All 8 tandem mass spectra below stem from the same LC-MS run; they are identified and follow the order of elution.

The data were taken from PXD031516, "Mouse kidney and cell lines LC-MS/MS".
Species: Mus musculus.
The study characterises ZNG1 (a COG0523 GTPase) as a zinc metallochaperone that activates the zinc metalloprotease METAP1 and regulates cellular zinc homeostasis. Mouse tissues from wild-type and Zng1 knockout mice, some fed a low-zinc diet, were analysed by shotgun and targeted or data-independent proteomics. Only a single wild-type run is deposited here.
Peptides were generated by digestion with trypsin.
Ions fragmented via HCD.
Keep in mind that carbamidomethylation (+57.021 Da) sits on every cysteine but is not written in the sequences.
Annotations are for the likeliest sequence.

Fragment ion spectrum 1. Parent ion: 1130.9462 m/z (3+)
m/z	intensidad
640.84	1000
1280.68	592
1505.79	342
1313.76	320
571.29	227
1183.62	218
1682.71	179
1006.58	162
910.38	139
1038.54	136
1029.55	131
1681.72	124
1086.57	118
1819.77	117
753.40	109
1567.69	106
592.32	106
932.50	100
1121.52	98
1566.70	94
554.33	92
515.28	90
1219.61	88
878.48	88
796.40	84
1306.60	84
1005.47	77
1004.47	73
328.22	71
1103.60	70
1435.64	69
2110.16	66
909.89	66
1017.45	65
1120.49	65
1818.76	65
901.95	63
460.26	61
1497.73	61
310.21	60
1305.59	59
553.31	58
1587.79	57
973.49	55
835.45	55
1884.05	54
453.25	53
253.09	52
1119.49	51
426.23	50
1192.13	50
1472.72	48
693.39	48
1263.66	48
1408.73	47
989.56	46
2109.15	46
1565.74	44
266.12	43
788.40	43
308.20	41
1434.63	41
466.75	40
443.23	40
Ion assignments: [(553.31, "y5"), (835.45, "y9"), (932.50, "y10"), (466.75, "y10(2+)"), (1029.55, "y11"), (515.28, "y11(2+)"), (1086.57, "y12"), (1183.62, "y13"), (592.32, "y13(2+)"), (1280.68, "y14"), (640.84, "y14(2+)"), (1408.73, "y16"), (1505.79, "y17"), (753.40, "y17(2+)"), (1038.54, "y22(2+)"), (1192.13, "y25(2+)"), (554.33, "b6"), (1006.58, "b10"), (1313.76, "b13"), (1884.05, "b18"), (2109.15, "b21"), (1263.66, "y14-17"), (989.56, "b10-17"), (308.20, "internal PPL"), (426.23, "internal PGSAL"), (443.23, "internal PPTF"), (453.25, "internal PLQN"), (571.29, "internal PPTFQ"), (2110.16, "b21 M+1")]
Best hit: KPGSALPLQNPPLPPTFQPGAPPGPPPAGGPPPSR selected as M+2
Probability correct: 0.90
Calculated mass: 3387.8092 Da | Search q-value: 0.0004 | Precursor neutral mass: 3389.817 Da (M+2 peak) | Order not fixed by the main ion series: K1-L6, P7-N10, P11-L13, P14-Q18, G20-A21, P27-G30, P31-R35

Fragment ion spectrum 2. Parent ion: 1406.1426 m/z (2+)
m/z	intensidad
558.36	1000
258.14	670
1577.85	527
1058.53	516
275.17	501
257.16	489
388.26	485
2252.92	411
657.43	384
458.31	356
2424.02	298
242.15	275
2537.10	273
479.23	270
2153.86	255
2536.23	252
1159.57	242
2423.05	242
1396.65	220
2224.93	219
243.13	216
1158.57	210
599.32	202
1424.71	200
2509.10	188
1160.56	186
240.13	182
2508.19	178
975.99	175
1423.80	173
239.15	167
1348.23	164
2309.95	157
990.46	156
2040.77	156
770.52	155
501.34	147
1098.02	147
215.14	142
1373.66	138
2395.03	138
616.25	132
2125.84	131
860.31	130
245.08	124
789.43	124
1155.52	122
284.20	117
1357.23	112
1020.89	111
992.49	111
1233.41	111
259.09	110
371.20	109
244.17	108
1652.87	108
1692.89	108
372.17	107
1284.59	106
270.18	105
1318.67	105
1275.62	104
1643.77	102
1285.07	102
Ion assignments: [(275.17, "y2"), (388.26, "y3"), (501.34, "y4"), (558.36, "y5"), (657.43, "y6"), (770.52, "y7"), (1577.85, "y14"), (789.43, "y14(2+)"), (1692.89, "y15"), (975.99, "y17(2+)"), (1098.02, "y19(2+)"), (1155.52, "y20(2+)"), (1284.59, "y22(2+)"), (243.13, "b2"), (372.17, "b3"), (616.25, "b5"), (860.31, "b7"), (1233.41, "b10"), (2040.77, "b17"), (1020.89, "b17(2+)"), (2153.86, "b18"), (2252.92, "b19"), (2309.95, "b20"), (2423.05, "b21"), (257.16, "y2-18"), (258.14, "y2-17"), (215.14, "a2"), (2224.93, "a19"), (2395.03, "a21"), (1396.65, "prec-18(2+)"), (242.15, "internal IQ"), (245.08, "internal ED"), (259.09, "internal EE"), (270.18, "internal LVG"), (284.20, "internal GLI")]
Best hit: LEEEDEDEEDGERGCTFLVGLIQK selected as M+1
Probability correct: 0.99
Calculated mass: 2809.2600 Da | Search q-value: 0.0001 | Precursor neutral mass: 2810.271 Da (M+1 peak) | Order not fixed by the main ion series: L1-E2, E6-D7, G11-F17, Q23-K24

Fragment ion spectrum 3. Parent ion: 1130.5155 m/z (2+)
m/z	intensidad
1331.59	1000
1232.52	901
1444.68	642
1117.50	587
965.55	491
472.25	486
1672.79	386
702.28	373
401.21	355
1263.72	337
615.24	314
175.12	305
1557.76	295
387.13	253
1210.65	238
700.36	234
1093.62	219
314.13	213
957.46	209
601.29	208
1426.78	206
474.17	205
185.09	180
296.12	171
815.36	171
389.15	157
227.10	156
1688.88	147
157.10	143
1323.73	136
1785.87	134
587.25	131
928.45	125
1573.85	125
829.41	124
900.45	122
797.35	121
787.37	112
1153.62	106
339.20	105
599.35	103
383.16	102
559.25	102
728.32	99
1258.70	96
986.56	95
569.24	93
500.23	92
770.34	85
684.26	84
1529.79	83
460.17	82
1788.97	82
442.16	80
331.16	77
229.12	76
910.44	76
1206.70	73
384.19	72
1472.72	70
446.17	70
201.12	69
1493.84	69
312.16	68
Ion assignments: [(175.12, "y1"), (401.21, "y3"), (472.25, "y4"), (601.29, "y5"), (700.36, "y6"), (829.41, "y7"), (900.45, "y8"), (957.46, "y9"), (1117.50, "y10"), (559.25, "y10(2+)"), (1232.52, "y11"), (1331.59, "y12"), (1444.68, "y13"), (1557.76, "y14"), (1672.79, "y15"), (1785.87, "y16"), (185.09, "b2"), (314.13, "b3"), (474.17, "b4"), (587.25, "b5"), (702.28, "b6"), (815.36, "b7"), (928.45, "b8"), (384.19, "y3-17"), (296.12, "b3-18"), (569.24, "b5-18"), (684.26, "b6-18"), (797.35, "b7-18"), (910.44, "b8-18"), (157.10, "a2"), (446.17, "a4"), (787.37, "a7"), (201.12, "internal LD-28"), (227.10, "internal PE"), (229.12, "internal LD"), (387.13, "internal PEC"), (389.15, "internal CLD"), (615.24, "internal PECLD")]
Best hit: SPECLDLLVDCGAEVEAPER selected as M+1
Probability correct: 0.99
Calculated mass: 2258.0195 Da | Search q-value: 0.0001 | Precursor neutral mass: 2259.016 Da (M+1 peak) | Order not fixed by the main ion series: S1-P2, P18-E19

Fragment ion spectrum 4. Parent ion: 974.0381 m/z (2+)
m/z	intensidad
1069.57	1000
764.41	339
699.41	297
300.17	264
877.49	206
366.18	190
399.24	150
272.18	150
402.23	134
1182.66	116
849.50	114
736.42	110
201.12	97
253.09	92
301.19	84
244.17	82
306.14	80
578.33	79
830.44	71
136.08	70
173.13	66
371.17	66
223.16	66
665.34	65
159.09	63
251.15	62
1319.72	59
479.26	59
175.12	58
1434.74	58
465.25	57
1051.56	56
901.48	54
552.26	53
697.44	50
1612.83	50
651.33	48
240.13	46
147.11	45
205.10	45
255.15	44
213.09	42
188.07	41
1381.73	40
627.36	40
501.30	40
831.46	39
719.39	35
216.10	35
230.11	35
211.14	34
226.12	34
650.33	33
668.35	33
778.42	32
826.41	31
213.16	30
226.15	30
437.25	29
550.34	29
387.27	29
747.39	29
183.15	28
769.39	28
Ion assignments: [(147.11, "y1"), (244.17, "y2"), (301.19, "y3"), (402.23, "y4"), (501.30, "y5"), (699.41, "y7"), (830.44, "y8"), (901.48, "y9"), (1069.57, "y11"), (1182.66, "y12"), (1319.72, "y13"), (1434.74, "y14"), (300.17, "b2"), (399.24, "b3"), (627.36, "b5"), (764.41, "b6"), (877.49, "b7"), (226.15, "y2-18"), (1051.56, "y11-18"), (272.18, "a2"), (736.42, "a6"), (849.50, "a7"), (173.13, "internal TV-28"), (183.15, "internal IP-28"), (201.12, "internal TV"), (211.14, "internal IP"), (213.16, "internal LV"), (223.16, "internal HI-28"), (240.13, "internal PAA"), (251.15, "internal HI"), (253.09, "internal DH"), (366.18, "internal IDH"), (371.17, "internal PAAM"), (465.25, "internal VIDH"), (479.26, "internal IDHI"), (159.09, "imm W")]
Best hit: WLVIDHIPAAMPTVTGPK selected as M+1
Probability correct: 0.99
Calculated mass: 1945.0495 Da | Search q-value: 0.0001 | Precursor neutral mass: 1946.062 Da (M+1 peak) | Order not fixed by the main ion series: W1-L2, P8-A9, P12-T13

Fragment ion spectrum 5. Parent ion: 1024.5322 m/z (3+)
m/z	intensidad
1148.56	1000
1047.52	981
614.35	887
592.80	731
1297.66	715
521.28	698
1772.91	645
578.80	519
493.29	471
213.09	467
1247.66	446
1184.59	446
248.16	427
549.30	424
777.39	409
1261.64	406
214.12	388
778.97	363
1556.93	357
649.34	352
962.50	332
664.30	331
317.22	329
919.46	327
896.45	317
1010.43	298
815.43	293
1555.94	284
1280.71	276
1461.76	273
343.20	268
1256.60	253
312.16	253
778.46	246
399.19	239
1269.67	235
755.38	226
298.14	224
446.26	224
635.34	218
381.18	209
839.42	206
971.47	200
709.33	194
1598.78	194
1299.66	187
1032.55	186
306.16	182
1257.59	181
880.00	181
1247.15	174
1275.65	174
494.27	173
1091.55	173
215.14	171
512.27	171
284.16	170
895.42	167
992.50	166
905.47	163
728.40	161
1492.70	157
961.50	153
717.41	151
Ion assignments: [(317.22, "y3"), (446.26, "y4"), (614.35, "y6"), (728.40, "y7"), (815.43, "y8"), (962.50, "y9"), (1091.55, "y10"), (1148.56, "y11"), (1261.64, "y12"), (1461.76, "y14"), (1772.91, "y17"), (214.12, "b2"), (521.28, "b5"), (717.41, "b7"), (919.46, "b9"), (1047.52, "b10"), (1184.59, "b11"), (592.80, "b11(2+)"), (1297.66, "b12"), (649.34, "b12(2+)"), (755.38, "b14(2+)"), (961.50, "b18(2+)"), (839.42, "b16-18(2+)"), (896.45, "b17-17(2+)"), (493.29, "a5"), (1269.67, "a12"), (213.09, "internal PD"), (284.16, "internal PVS"), (298.14, "internal PAE"), (312.16, "internal PDV"), (399.19, "internal PVSD"), (512.27, "internal PDVSL"), (664.30, "internal PVSDQH")]
Best hit: NVLGHPVSDQHLPDVSLIGEFSNPAELGK selected as M+2
Probability correct: 0.99
Calculated mass: 3068.5567 Da | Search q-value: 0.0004 | Precursor neutral mass: 3070.575 Da (M+2 peak) | Order not fixed by the main ion series: N1-V2, L3-H5, P6-V7, S8-D9, P13-D14, S16-L17, P24-A25, L27-K29

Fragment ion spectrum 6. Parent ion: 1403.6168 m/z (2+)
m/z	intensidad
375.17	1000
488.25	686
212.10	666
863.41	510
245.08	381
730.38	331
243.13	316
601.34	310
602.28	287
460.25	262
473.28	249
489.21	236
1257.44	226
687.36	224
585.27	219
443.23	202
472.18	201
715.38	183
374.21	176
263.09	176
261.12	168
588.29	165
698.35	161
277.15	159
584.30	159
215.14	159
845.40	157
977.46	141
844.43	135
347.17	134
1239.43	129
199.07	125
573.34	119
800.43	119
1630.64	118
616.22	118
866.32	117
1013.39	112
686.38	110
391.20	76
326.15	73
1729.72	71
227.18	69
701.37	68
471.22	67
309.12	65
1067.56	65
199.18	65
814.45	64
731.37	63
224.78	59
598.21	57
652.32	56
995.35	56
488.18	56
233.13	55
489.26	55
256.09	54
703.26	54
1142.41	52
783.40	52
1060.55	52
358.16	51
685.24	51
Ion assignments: [(263.09, "y2"), (489.26, "y4"), (652.32, "y5"), (863.41, "y7"), (977.46, "y8"), (1013.39, "b10"), (1142.41, "b11"), (1257.44, "b12"), (1630.64, "b15"), (1729.72, "b16"), (245.08, "y2-18"), (358.16, "y3-18"), (845.40, "y7-18"), (616.22, "b7-18"), (703.26, "b8-18"), (866.32, "b9-18"), (995.35, "b10-18"), (1239.43, "b12-18"), (326.15, "internal NPN"), (374.21, "internal PYL"), (375.17, "internal PNY"), (391.20, "internal NYL"), (473.28, "internal PYLV"), (488.25, "internal PNYL"), (489.21, "internal NPNY"), (601.34, "internal PNYLL"), (730.38, "internal PNYLLE")]
Best hit: GSSEGSESYEEDPYLVVNPNYLLED selected as M+1
Probability correct: 0.90
Calculated mass: 2804.2188 Da | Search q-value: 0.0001 | Precursor neutral mass: 2805.219 Da (M+1 peak) | Order not fixed by the main ion series: G1-E10, P13-L15, P19-N20, E24-D25

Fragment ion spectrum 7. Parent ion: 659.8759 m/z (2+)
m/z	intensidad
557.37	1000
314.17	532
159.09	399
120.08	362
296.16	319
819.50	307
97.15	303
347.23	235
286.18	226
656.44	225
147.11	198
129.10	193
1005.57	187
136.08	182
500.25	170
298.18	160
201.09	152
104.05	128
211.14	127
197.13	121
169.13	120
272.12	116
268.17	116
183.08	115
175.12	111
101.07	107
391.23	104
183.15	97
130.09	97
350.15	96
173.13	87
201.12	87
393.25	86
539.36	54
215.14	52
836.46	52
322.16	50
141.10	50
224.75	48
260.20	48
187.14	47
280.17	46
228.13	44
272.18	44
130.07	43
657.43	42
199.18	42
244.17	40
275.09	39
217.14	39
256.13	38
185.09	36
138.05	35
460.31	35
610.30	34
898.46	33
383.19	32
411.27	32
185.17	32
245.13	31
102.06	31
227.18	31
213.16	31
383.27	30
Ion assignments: [(147.11, "y1"), (260.20, "y2"), (347.23, "y3"), (460.31, "y4"), (557.37, "y5"), (656.44, "y6"), (819.50, "y7"), (1005.57, "y8"), (201.09, "b2"), (314.17, "b3"), (500.25, "b4"), (129.10, "y1-18"), (130.09, "y1-17"), (539.36, "y5-18"), (183.08, "b2-18"), (296.16, "b3-18"), (286.18, "a3"), (169.13, "internal VP-28"), (173.13, "internal LS-28"), (183.15, "internal PL-28"), (187.14, "internal TL-28"), (197.13, "internal VP"), (201.12, "internal LS"), (211.14, "internal PL"), (215.14, "internal TL"), (280.17, "internal PLS-18"), (298.18, "internal PLS"), (322.16, "internal WY-28"), (350.15, "internal WY"), (136.08, "imm Y"), (159.09, "imm W")]
Best hit: [+27.9949]-ATLWYVPLSLK
Probability correct: 0.90
Calculated mass: 1317.7333 Da | Mass error: +3.0 ppm | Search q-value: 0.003 | Precursor neutral mass: 1317.737 Da | Order not fixed by the main ion series: A1-T2

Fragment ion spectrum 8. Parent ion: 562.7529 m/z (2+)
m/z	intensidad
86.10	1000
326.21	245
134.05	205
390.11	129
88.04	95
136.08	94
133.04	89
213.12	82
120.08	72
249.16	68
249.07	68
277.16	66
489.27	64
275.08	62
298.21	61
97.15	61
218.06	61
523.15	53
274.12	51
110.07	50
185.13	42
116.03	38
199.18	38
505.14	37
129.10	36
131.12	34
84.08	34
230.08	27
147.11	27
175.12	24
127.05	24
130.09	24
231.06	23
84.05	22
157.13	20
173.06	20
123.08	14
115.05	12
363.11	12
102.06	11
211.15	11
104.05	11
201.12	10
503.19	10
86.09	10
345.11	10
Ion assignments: [(134.05, "y1"), (249.07, "y2"), (363.11, "y4"), (523.15, "y5"), (213.12, "b2"), (326.21, "b3"), (489.27, "b4"), (116.03, "y1-18"), (231.06, "y2-18"), (345.11, "y4-18"), (505.14, "y5-18"), (185.13, "a2"), (298.21, "a3"), (115.05, "internal GG"), (173.06, "internal GD"), (218.06, "internal CG"), (230.08, "internal GGD"), (249.16, "internal LY-28"), (274.12, "internal LC"), (275.08, "internal CGG"), (277.16, "internal LY"), (390.11, "internal CGGD"), (86.10, "imm L/I"), (88.04, "imm D"), (133.04, "imm C(cam)"), (136.08, "imm Y")]
Best hit: [+27.9949]-ALLYLCGGDD
Probability correct: 0.85
Calculated mass: 1123.4856 Da | Mass error: +5.0 ppm | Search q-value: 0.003 | Precursor neutral mass: 1123.491 Da | Order not fixed by the main ion series: A1-L2